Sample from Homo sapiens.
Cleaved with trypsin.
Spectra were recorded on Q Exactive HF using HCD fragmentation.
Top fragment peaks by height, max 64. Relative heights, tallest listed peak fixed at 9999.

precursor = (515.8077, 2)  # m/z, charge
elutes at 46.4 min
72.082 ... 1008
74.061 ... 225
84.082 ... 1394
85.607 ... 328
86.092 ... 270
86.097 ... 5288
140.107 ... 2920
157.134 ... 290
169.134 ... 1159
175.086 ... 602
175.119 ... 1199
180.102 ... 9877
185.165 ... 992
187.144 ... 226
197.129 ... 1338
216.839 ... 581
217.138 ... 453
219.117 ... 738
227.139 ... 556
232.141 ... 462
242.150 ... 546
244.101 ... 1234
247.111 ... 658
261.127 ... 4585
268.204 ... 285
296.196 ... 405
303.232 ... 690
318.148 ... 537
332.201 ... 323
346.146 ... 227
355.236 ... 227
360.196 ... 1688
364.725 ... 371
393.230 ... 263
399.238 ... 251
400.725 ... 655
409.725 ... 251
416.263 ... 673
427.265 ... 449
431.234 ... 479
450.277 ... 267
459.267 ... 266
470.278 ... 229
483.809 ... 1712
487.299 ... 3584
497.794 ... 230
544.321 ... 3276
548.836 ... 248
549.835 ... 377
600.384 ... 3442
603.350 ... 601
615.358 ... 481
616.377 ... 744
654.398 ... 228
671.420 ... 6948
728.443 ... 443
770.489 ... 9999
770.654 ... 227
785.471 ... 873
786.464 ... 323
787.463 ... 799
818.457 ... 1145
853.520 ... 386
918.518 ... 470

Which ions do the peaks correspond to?
175.119 = y1; 232.141 = y2; 416.263 = y3; 487.299 = y4; 600.384 = y5; 671.420 = y6; 770.489 = y7; 459.267 = y8 2+; 261.127 = b2; 360.196 = b3; 431.234 = b4; 544.321 = b5; 615.358 = b6; 399.238 = y3-NH3; 470.278 = y4-NH3; 654.398 = y6-NH3; 427.265 = y8-CH4SO 2+; 197.129 = b2-CH4SO; 296.196 = b3-CH4SO; 332.201 = a3; 483.809 = precursor-CH4SO 2+; 219.117 = int M(ox)V-CO; 242.150 = int K(prop)G; 247.111 = int M(ox)V; 318.148 = int M(ox)VA; 355.236 = int VALA; 72.082 = immonium V; 86.097 = immonium L/I

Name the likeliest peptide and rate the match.
LM(ox)VALAK(prop)GR - highly likely, 90%

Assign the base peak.
The peak at m/z 770.489 belongs to y7, i.e. the last 7 residues (VALAKGR), charge 1+.

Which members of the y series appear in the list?
y1, y2, y3, y4, y5, y6, y7 and y8.

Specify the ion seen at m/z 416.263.
The ion y3 accounts for m/z 416.263: the last 3 residues (KGR), charge 1+.